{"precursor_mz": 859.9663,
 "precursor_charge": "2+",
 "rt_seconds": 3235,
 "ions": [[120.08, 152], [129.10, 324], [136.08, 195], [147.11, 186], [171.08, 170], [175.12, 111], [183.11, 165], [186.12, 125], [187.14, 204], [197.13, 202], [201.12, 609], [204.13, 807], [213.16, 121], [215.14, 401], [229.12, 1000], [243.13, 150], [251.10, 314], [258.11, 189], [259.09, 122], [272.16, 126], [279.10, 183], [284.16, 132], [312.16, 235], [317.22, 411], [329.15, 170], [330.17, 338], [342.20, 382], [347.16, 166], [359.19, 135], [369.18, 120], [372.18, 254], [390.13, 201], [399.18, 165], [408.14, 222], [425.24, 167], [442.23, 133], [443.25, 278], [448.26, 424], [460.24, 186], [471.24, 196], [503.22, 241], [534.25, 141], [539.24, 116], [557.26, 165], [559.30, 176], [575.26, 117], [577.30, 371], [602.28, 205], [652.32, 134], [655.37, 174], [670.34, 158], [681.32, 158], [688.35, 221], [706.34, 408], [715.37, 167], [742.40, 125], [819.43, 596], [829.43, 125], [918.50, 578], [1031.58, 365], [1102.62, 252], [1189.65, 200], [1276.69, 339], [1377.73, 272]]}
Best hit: LDITSSAIVLEEMIGK (tentative); IDITSSAIVLEEMIGK (tentative)
Mass alone cannot separate the I and L versions.
Neutral mass: 1717.918 Da
Assigned peaks (best match): [(147.11, "y1"), (204.13, "y2"), (317.22, "y3"), (448.26, "y4"), (577.30, "y5"), (706.34, "y6"), (819.43, "y7"), (918.50, "y8"), (1031.58, "y9"), (1102.62, "y10"), (1189.65, "y11"), (1276.69, "y12"), (1377.73, "y13"), (229.12, "b2"), (342.20, "b3"), (443.25, "b4"), (688.35, "b7"), (129.10, "y1-H2O"), (186.12, "y2-H2O"), (425.24, "b4-H2O"), (670.34, "b7-H2O"), (201.12, "a2"), (187.14, "int IT-CO"), (197.13, "int IT-H2O"), (213.16, "int IV"), (215.14, "int IT"), (243.13, "int LE"), (259.09, "int EE"), (272.16, "int SAI"), (312.16, "int DIT-H2O"), (330.17, "int DIT"), (347.16, "int TSSA"), (359.19, "int SSAI"), (372.18, "int LEE"), (390.13, "int EEM"), (471.24, "int VLEE"), (503.22, "int LEEM")]

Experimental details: This sample is of Methylomonas sp. origin. The sample: strain: DH-1; material: cells; medium: nitrate mineral salts medium with 20% methane. The sample was digested using trypsin. Fragmentation: HCD; instrument: Q Exactive Plus.